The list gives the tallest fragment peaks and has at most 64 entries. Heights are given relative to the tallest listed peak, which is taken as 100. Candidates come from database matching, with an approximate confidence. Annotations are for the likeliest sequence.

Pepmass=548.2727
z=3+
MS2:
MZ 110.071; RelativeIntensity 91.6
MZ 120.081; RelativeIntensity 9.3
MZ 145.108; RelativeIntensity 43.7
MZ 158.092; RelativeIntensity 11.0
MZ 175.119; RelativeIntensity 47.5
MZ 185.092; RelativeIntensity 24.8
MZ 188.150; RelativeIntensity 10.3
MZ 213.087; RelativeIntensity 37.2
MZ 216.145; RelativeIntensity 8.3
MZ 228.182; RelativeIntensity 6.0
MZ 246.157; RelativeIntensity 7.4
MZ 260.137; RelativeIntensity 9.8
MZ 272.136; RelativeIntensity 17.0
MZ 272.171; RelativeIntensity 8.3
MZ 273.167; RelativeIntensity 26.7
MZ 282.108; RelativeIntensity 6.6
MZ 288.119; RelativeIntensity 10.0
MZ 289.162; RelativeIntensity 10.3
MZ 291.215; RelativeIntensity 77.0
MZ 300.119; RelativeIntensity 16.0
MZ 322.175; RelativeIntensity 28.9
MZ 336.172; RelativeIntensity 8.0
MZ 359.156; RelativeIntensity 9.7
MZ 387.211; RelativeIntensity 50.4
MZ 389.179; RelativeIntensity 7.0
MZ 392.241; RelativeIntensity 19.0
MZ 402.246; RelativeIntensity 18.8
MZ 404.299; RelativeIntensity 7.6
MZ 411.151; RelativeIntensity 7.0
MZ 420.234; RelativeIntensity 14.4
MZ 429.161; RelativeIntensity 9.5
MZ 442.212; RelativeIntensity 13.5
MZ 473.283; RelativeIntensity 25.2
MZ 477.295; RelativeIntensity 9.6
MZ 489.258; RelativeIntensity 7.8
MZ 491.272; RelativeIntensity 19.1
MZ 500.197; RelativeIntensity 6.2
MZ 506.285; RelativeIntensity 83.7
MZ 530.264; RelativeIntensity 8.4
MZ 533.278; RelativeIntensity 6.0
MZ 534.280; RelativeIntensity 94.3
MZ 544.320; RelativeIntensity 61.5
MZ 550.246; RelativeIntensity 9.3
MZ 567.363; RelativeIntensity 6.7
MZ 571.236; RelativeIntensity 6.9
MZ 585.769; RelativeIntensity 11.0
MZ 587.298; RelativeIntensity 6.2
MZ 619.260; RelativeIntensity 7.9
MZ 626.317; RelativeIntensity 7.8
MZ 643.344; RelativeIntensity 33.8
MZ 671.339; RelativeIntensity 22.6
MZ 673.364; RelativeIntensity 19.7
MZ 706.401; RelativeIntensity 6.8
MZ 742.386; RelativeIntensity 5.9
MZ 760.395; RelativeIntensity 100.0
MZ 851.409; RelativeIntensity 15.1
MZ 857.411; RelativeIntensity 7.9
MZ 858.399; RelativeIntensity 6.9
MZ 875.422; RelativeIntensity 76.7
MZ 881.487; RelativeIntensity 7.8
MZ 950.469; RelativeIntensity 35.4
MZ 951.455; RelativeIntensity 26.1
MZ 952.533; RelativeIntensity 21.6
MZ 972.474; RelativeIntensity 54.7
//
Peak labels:
175.12: y1 +R
289.16: y2 +N
402.25: y3 +I
473.28: y4 +A
544.32: y5 +A
673.36: y6 +E
760.40: y7 +S
875.42: y8 +D
972.47: y9 +P
273.17: b1 +[iTRAQ4plex]-Q
387.21: b2 +N
534.28: b3 +F
671.34: b4 +H
336.17: b4++
442.21: b6++ +PD
550.25: b8++ +SE
585.77: b9++ +A
158.09: y1-NH3
272.14: y2-NH3
742.39: y7-H2O
857.41: y8-H2O
858.40: y8-NH3
506.29: a3
643.34: a4
185.09: int PD-CO
213.09: int PD
282.11: int PDS-H2O
288.12: int SEA
300.12: int PDS
359.16: int SEAA
429.16: int PDSE
500.20: int PDSEA
571.24: int PDSEAA
110.07: Imm-H
120.08: Imm-F
145.11: cleaved tag
Call: [iTRAQ4plex]-QNFHPDSEAAINR (almost certain, 99%)
Modified residues: an iTRAQ 4-plex tag on the N-terminus; Chemical formula: C67[13C]3H107N22[15N]O23; Calculated mass: 1641.7981 Da; Explained intensity: 73%; Backbone bonds with an ion: 12 of 12; Organism: Mus musculus; Precursor neutral mass: 1641.796 Da; Order taken from the database: none

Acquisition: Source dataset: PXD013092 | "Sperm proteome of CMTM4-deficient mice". Sample origin: Mus musculus. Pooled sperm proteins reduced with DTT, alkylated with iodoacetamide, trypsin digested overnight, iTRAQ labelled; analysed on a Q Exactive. The sample: material: sperm; itraq mix: Cmtm4 knockout and wild type. Protease used: trypsin. For these measurements the instrument was Q Exactive.